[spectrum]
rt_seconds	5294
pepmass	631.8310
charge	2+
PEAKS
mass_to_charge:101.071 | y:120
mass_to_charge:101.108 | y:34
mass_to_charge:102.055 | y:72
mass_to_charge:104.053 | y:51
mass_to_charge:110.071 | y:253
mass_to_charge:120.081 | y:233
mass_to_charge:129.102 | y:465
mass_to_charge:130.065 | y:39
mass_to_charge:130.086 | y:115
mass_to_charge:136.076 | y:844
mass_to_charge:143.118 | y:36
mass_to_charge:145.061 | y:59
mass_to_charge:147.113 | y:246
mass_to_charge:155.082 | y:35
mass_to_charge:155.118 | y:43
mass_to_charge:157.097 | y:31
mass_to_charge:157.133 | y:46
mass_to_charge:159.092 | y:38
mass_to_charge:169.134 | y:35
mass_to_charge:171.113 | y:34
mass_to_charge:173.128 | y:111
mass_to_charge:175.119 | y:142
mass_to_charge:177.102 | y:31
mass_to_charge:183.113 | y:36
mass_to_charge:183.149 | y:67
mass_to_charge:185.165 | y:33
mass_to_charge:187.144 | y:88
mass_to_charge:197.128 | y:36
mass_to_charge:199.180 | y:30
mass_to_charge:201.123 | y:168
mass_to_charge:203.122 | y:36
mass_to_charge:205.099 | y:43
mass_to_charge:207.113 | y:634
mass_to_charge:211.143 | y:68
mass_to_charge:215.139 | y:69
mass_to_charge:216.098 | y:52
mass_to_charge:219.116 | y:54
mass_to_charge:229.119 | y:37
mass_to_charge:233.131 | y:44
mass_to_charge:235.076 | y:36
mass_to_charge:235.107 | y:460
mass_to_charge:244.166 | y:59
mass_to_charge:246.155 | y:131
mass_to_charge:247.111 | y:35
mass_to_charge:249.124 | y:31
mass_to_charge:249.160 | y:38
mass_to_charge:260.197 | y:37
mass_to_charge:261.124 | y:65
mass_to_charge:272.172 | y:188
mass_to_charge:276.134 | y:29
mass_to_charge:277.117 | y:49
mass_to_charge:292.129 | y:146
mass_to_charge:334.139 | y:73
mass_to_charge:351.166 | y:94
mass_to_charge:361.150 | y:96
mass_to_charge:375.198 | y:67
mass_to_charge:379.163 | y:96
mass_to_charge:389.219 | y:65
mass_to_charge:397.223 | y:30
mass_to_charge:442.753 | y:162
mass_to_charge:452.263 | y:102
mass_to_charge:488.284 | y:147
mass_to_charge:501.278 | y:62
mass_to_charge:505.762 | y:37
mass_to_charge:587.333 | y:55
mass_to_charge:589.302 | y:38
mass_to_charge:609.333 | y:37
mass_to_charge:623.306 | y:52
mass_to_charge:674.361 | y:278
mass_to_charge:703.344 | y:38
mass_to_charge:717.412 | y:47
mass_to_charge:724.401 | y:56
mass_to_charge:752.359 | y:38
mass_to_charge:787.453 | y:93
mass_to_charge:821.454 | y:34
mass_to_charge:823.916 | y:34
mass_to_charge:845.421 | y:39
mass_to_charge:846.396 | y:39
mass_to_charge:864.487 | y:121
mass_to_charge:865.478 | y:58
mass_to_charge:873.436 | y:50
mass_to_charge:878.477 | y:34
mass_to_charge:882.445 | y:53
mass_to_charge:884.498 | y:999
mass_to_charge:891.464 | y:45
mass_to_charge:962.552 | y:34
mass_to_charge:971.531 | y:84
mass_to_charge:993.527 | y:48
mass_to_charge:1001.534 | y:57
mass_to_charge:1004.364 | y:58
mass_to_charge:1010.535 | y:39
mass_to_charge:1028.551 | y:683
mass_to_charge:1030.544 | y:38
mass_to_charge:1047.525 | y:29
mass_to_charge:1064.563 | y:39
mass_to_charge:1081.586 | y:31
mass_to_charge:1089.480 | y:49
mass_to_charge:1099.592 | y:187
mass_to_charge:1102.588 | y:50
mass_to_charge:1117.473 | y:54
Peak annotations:
- 175.119: y1
- 246.155: y2
- 375.198: y3
- 488.284: y4
- 674.361: y5
- 787.453: y6
- 884.498: y7
- 442.753: y7 2+
- 971.531: y8
- 1028.551: y9
- 1099.592: y10
- 235.107: b2
- 292.129: b3
- 379.163: b4
- 589.302: b6
- 1010.535: y9-H2O
- 1081.586: y10-H2O
- 361.150: b4-H2O
- 207.113: a2
- 351.166: a4
- 145.061: int(GS)
- 183.149: int(PL-CO)
- 211.143: int(PL)
- 216.098: int(AGS)
- 397.223: int(PLW)
- 102.055: immonium E
- 136.076: immonium Y
- 159.092: immonium W
Sequences that fit:
* YAGSPLWIEAR: 99%
Formula: C59H87N15O16
Calculated monoisotopic mass: 1261.6455 Da
Backbone bonds with an ion: 10 of 10
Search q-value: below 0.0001
Precursor neutral mass: 1261.647 Da
Further peaks fit a co-eluting peptide: KSFQEAVTHFETLAGVK, charge 3, m/z 631.34; its peaks: y1 147.113, y7 717.412, y8 864.487, y9 1001.534, y10 1102.588

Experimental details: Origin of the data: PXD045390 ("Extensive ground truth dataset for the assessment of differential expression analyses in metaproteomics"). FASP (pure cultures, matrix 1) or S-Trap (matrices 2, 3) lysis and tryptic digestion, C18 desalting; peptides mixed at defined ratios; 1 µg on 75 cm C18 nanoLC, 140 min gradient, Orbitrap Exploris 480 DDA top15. For digestion, trypsin was used. Mass spectrometer Orbitrap Exploris 480, fragmentation HCD.